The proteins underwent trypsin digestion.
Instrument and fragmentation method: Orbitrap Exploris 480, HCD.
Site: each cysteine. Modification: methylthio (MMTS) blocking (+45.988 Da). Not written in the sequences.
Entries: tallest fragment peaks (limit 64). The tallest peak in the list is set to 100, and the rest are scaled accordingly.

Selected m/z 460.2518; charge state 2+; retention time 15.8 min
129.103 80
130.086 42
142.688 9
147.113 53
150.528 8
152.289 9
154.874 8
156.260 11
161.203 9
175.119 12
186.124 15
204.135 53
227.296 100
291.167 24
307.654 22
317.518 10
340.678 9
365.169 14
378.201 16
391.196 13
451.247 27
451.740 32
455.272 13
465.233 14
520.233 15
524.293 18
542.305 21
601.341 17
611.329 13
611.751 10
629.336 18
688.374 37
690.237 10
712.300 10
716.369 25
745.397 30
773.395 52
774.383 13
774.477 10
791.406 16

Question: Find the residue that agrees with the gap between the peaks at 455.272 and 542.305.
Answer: For a gap of 87.033, the match is serine (S), with residue mass 87.032.

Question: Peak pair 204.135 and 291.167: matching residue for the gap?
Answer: Gap 87.032: serine (S), residue mass 87.032.

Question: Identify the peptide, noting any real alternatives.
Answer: RNIASSSGK
P(correct): 99%

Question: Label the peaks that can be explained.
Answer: 129.103 -> y1-H2O; 130.086 -> y1-NH3; 147.113 -> y1; 186.124 -> y2-H2O; 204.135 -> y2; 291.167 -> y3; 378.201 -> y4; 451.247 -> prec-H2O++; 451.740 -> prec-NH3++; 455.272 -> b4; 465.233 -> y5; 524.293 -> b5-H2O; 542.305 -> b5; 601.341 -> a6; 611.329 -> b6-H2O; 629.336 -> b6; 688.374 -> a7; 716.369 -> b7; 745.397 -> y8-H2O; 773.395 -> b8